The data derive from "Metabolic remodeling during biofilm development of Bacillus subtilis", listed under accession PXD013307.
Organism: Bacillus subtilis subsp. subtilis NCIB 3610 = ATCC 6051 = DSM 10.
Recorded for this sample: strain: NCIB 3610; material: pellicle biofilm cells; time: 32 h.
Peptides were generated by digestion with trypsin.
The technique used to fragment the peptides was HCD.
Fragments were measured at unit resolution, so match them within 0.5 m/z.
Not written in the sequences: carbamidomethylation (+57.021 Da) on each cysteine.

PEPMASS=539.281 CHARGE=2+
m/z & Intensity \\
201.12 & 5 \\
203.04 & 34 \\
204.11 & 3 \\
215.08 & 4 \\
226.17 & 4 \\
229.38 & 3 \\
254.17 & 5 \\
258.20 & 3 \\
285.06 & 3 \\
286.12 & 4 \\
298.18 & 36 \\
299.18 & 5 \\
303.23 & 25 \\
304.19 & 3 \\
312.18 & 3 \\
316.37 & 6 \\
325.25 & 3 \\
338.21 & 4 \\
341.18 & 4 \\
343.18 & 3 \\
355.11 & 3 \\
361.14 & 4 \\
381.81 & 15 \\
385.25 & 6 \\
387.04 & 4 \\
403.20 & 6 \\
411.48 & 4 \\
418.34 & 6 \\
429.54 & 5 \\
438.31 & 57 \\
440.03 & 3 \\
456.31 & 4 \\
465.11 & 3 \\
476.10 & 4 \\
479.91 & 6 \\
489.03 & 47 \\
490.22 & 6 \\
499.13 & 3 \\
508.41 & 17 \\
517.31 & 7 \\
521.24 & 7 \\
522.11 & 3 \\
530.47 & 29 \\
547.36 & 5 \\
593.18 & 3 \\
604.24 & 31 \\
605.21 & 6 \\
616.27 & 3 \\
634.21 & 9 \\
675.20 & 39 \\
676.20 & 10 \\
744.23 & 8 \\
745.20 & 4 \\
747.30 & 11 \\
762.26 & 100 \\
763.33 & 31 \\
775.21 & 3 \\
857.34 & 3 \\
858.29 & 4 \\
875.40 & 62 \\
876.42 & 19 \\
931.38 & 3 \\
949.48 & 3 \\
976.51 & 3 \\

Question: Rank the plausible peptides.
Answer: TTLSADADRK, probability 99%

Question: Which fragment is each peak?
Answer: 303.23 y(2); 418.34 y(3); 604.24 y(5); 675.20 y(6); 762.26 y(7); 381.81 y(7)++; 875.40 y(8); 438.31 y(8)++; 976.51 y(9); 203.04 b(2); 403.20 b(4); 775.21 b(8); 931.38 b(9); 286.12 y(2)-NH3; 744.23 y(7)-H2O; 857.34 y(8)-H2O; 298.18 b(3)-H2O; 385.25 b(4)-H2O; 456.31 b(5)-H2O; 747.30 a(8); 489.03 y(4) or y(9)++; 530.47 prec-H2O++; 605.21 y(5) isotope; 676.20 y(6) isotope; 763.33 y(7) isotope; 876.42 y(8) isotope

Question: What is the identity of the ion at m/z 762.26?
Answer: The peak at m/z 762.26 is the ion y(7), which here means the last 7 residues (SADADRK), charge 1+.

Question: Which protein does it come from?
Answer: Phosphoenolpyruvate carboxykinase (ATP) (pckA, P54418), residues 240 to 249.

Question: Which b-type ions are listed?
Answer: b2, b4, b8 and b9.